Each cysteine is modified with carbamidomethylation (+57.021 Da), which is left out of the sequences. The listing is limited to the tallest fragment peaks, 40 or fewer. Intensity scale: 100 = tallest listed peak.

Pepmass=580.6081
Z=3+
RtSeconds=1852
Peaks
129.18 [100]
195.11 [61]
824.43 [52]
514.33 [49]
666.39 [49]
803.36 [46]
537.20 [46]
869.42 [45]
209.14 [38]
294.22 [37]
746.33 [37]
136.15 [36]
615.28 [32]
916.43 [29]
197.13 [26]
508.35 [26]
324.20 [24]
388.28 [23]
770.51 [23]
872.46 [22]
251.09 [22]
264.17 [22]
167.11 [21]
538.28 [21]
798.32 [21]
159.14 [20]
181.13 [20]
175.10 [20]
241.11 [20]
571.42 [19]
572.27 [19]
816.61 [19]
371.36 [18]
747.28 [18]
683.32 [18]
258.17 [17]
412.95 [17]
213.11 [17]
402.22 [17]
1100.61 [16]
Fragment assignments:
| m/z | ion |
|---|---|
| 136.15 | imm. Y |
| 175.10 | y1 |
| 195.11 | y3^2 |
| 213.11 | b2-NH3 |
| 388.28 | y3 |
| 402.22 | y6^2 |
| 412.95 | b8^2 |
| 666.39 | y5 |
| 803.36 | y6 |
| 824.43 | b8 |
| 916.43 | y7 |
| 1100.61 | y9 |
Candidates, best first:
1. DNEGSHALIHYDNVR (prob. 0.90)
Molecular formula: C73H110N24O26 | Monoisotopic mass: 1738.8023 Da | Precursor error: +0.1 ppm | Intensity explained: 32% | Backbone bonds with an ion: 6 of 14 | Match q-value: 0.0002 | Protein match: Acyl-CoA dehydrogenase (MSMEG_4826, A0R1P4) | Protein positions: 219-233 | Order not shown by the fragments: D1-H6, A7-L8, Y11-D12, N13-V14

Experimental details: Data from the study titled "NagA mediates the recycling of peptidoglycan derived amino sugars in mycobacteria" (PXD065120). Derived from Mycolicibacterium smegmatis. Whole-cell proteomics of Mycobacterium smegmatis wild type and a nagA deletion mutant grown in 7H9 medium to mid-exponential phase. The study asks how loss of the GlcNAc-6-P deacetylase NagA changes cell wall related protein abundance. Sample conditions: material: whole cells; medium: Middlebrook 7H9; time: mid-exponential phase (OD600 0.8); genotype: wild type. Proteins were subjected to digestion with trypsin. Run on Orbitrap Fusion. Fragments were measured at unit resolution, so match them within 0.5 m/z.